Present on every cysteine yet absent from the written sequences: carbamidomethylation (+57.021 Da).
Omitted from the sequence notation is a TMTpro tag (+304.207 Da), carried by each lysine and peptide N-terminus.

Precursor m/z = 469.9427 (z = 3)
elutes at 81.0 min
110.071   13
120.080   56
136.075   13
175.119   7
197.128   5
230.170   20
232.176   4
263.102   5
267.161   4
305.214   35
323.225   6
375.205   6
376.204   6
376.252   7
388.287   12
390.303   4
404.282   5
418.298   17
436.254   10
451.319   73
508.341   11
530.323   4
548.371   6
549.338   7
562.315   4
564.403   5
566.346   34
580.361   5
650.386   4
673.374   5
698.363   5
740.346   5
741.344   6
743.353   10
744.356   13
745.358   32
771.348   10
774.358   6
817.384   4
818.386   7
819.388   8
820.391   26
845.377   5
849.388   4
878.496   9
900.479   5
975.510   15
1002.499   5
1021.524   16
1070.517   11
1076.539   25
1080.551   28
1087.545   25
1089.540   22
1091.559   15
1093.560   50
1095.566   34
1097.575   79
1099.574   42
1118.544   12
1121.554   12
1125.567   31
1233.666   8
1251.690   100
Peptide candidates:
- MITIDGK with a sodium ion in place of a proton (+21.982 Da); the site is not settled, 40%
Observed mass: 1406.806 Da
Ion assignments:
305.214  intact tag
436.254  b1
451.319  y1
508.341  y2
549.338  b2
650.386  b3
900.479  b5

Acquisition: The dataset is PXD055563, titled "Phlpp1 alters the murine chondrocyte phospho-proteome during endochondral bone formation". Organism: Mus musculus. Sample details: material: chondrocytes; extract: total protein (unenriched); fraction: 01. The peptides come from proteins digested with trypsin. Data were collected on Orbitrap Fusion Lumos.